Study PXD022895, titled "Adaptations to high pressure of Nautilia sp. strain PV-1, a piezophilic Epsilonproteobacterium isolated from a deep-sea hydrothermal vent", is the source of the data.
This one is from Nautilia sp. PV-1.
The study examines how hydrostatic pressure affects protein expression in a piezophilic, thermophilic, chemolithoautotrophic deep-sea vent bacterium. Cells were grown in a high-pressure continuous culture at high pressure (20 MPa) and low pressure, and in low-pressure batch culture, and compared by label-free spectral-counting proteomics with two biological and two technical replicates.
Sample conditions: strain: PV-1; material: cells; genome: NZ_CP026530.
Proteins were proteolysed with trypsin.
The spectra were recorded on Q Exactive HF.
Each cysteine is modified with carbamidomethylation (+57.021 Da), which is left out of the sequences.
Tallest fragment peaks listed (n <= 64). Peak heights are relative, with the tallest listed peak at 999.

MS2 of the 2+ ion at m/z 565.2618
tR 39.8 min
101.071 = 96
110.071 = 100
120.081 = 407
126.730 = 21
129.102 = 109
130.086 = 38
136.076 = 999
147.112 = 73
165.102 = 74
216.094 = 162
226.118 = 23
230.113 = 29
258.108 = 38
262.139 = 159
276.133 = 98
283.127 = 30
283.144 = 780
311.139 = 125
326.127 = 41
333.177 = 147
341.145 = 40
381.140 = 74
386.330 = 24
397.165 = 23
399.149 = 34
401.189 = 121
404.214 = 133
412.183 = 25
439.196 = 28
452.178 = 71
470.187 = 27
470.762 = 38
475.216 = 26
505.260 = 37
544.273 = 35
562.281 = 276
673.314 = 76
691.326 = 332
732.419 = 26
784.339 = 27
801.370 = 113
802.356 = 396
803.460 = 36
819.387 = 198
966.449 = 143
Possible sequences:
- YFQEGTAADK [0.99]
Chemical formula: C50H72N12O18
Monoisotopic mass: 1128.5088 Da
Mass error: +0.3 ppm
Explained intensity: 85%
Cleavages seen: 9 of 9
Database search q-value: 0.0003
Protein: Inosine-5'-monophosphate dehydrogenase (guaB, B9L902)
Residues: 398-407
Measured neutral mass: 1128.509 Da
Order not shown by the fragments: none
Fragment assignments:
147.112 y(1)
262.139 y(2)
333.177 y(3)
404.214 y(4)
505.260 y(5)
562.281 y(6)
691.326 y(7)
819.387 y(8)
966.449 y(9)
311.139 b(2)
439.196 b(3)
129.102 y(1)-H2O
130.086 y(1)-NH3
544.273 y(6)-H2O
673.314 y(7)-H2O
801.370 y(8)-H2O
802.356 y(8)-NH3
401.189 y(8)-H2O++
475.216 y(9)-NH3++
283.144 a(2)
230.113 GTA internal
258.108 QE internal
276.133 FQ internal
101.071 Q immonium
120.081 F immonium
136.076 Y immonium